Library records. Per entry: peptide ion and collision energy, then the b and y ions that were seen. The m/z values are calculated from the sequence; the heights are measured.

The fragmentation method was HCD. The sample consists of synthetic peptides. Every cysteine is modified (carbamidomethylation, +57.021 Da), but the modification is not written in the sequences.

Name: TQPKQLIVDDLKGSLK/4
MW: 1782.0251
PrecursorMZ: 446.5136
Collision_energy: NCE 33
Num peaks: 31
147.113 94 y1
228.134 4 b4++
230.114 100 b2
254.157 5 y7+++
260.197 19 y2
266.676 11 y5++
292.164 4 b5++
323.218 84 y6++
347.229 15 y3
380.732 32 y7++
404.250 97 y4
405.248 22 b7++
438.245 55 y8++
455.261 12 b4
486.296 18 y13+++
487.779 89 y9++
518.647 50 y14+++
532.345 71 y5
544.322 28 y10++
546.314 5 b15+++
583.320 24 b5
600.864 12 y11++
645.429 33 y6
664.893 11 y12++
696.404 22 b6
728.940 16 y13++
760.456 39 y7
875.483 94 y8
974.552 64 y9
1087.636 19 y10
1200.720 6 y11

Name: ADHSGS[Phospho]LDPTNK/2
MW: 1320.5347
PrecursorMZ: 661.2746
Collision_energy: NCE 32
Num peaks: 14
147.113 21 y1
261.156 23 y2
324.130 30 b3
344.187 2 y6++
362.203 5 y3
411.162 16 b4
459.256 100 y4
468.184 4 b5
568.243 17 y10++
574.283 6 y5
625.756 5 y11++
687.367 4 y6
863.293 31 b8
998.419 8 y9

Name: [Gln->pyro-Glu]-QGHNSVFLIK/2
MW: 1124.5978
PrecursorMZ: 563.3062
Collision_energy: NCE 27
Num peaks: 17
147.113 27 y1
260.197 12 y2
306.120 11 b3
373.281 5 y3
377.169 1 b7++
420.163 10 b4
433.711 4 b8++
479.279 9 y8++
507.195 3 b5
520.349 7 y4
606.263 9 b6
619.418 4 y5
706.450 9 y6
753.331 15 b7
820.493 8 y7
866.416 100 b8
979.500 6 b9